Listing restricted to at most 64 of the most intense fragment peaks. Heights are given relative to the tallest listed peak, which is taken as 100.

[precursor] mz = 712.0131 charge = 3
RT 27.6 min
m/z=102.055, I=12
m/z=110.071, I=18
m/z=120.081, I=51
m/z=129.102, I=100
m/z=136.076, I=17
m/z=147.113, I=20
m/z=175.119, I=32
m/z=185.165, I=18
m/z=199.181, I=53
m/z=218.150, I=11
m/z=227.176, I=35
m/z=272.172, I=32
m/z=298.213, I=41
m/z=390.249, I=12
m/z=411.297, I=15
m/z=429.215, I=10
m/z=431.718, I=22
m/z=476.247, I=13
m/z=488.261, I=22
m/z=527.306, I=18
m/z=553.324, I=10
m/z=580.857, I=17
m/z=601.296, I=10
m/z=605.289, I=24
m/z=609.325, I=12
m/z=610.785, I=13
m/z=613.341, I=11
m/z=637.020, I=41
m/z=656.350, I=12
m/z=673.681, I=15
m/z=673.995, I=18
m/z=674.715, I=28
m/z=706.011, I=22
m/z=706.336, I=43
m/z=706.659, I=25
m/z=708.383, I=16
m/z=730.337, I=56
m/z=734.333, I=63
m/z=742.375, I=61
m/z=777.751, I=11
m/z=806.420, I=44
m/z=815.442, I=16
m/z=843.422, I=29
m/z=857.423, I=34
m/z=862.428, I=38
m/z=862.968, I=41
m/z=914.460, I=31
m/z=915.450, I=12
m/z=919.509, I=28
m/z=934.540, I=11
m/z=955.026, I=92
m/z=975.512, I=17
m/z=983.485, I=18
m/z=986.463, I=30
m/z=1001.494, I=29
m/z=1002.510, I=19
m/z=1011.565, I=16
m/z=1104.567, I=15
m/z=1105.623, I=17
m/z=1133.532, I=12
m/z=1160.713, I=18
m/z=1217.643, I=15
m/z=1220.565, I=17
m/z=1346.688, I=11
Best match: DRISEEIASFENSEHSKR
Confidence: confident, 99%
Chemical formula: C88H140N28O34
Monoisotopic mass: 2133.0087 Da
Precursor error: +4.1 ppm
Explained intensity: 31%
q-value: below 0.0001
Taxon: Methanococcus maripaludis
Order taken from the database: D1-E5, N12-S13, S16-K17
Assigned peaks: {"730.337": "b(6)", "120.081": "imm. F", "706.336": "precursor-NH3(3+)", "857.423": "y(7)", "175.119": "y(1)", "914.460": "b(8)", "986.463": "y(8)", "1001.494": "b(9)", "843.422": "b(7)", "706.011": "precursor-H2O(3+)", "110.071": "imm. H", "983.485": "b(9)-H2O", "527.306": "y(4)", "1220.565": "y(10)", "610.785": "y(10)(2+)", "656.350": "y(5)", "102.055": "imm. E", "390.249": "y(3)", "1133.532": "y(9)", "601.296": "b(5)", "429.215": "y(7)(2+)"}
Probably mixed in: LLALLKHELEIKEEATER (3+, m/z 712.41): b(2) 227.176, b(3) 298.213, b(4) 411.297, y(4) 476.247, y(5) 605.289, y(6) 734.333, y(7) 862.428, y(8) 975.512, b(10) 1160.713, y(10) 1217.643, y(11) 1346.688

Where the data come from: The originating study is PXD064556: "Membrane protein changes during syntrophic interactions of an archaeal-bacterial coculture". The study's record names Nitratidesulfovibrio vulgaris str. Hildenborough and Methanococcus maripaludis S2. Conditions of this sample: treatment: monoculture; material: whole cells; medium: CCMA medium, anaerobic, 37 °C; time: stationary phase. Protease: trypsin. Instrument = Orbitrap Exploris 480; fragmentation = HCD.